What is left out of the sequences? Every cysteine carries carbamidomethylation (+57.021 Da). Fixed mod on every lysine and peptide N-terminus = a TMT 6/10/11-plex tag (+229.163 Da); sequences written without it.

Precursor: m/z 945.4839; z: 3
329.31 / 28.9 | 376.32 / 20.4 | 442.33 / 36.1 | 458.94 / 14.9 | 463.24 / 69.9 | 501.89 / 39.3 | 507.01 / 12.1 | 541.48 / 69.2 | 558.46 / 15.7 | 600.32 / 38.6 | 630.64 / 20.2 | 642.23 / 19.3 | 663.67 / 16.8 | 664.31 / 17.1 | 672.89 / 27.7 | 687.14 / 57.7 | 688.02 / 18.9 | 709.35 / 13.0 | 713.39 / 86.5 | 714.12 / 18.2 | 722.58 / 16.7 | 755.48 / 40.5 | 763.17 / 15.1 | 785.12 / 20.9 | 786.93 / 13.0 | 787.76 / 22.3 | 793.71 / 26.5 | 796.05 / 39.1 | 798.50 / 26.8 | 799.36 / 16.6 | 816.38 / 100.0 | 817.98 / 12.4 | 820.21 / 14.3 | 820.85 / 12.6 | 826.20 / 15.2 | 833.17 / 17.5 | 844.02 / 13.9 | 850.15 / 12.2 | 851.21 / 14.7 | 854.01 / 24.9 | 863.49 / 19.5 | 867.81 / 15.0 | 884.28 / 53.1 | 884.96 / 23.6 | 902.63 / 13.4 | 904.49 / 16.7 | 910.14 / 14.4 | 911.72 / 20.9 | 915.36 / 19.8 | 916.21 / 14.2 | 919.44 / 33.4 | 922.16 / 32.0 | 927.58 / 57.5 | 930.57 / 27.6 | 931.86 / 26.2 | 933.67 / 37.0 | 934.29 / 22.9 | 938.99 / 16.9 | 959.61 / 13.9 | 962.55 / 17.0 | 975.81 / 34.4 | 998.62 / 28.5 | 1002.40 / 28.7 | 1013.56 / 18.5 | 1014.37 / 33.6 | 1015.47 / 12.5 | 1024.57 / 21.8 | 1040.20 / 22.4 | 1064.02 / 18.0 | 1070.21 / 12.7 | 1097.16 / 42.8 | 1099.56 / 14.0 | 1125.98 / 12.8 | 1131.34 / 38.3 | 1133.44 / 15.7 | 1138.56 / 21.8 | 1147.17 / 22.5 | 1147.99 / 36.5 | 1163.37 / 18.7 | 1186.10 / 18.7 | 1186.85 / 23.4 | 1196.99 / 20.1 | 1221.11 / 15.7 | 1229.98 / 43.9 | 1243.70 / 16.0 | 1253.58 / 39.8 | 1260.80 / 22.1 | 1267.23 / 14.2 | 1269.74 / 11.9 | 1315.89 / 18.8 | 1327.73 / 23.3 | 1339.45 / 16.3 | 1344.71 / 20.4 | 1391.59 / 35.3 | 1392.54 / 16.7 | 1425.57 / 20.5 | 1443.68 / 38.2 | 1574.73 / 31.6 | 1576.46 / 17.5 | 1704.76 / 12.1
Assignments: 376.32 y1 +K; 463.24 y2 +S; 600.32 y3 +H; 816.38 y5 +ES; 915.36 y6 +V; 1002.40 y7 +S; 501.89 y7(2+); 1131.34 y8 +E; 1391.59 y10 +ME; 796.05 y12(2+) +TV; 854.01 y13(2+) +D; 975.81 y15(2+) +ED; 1097.16 y17(2+) +IE; 1147.99 y18(2+) +T; 1196.99 y19(2+) +V; 1253.58 y20(2+) +L; 329.31 b1 +V; 442.33 b2 +L; 755.48 b5 +VTI; 1013.56 b7 +EE; 1344.71 b10 +DDT; 672.89 b10(2+); 1443.68 b11 +V; 722.58 b11(2+); 1574.73 b12 +M; 1186.85 b19(2+); 1229.98 b20(2+) +S; 713.39 b11-18(2+); 1221.11 b20-18(2+); 916.21 y6 iso1; 1392.54 y10 iso1
Interpretation: VLVTIEEDDTVMEESVESHSK
Assignment confidence: confident, 99%
Mods: only the fixed ones; Error: -0.4 ppm; Matched intensity: 43%; Bonds covered: 19 of 20; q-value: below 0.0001; Taxon: Mus musculus; Neutral mass: 2833.430 Da

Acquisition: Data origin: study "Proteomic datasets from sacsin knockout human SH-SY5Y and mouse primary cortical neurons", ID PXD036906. This one is from Mus musculus. Enzymatic digestion was performed using trypsin. MS2 fragmentation method: CID. Fragments were measured at unit resolution, so match them within 0.5 m/z.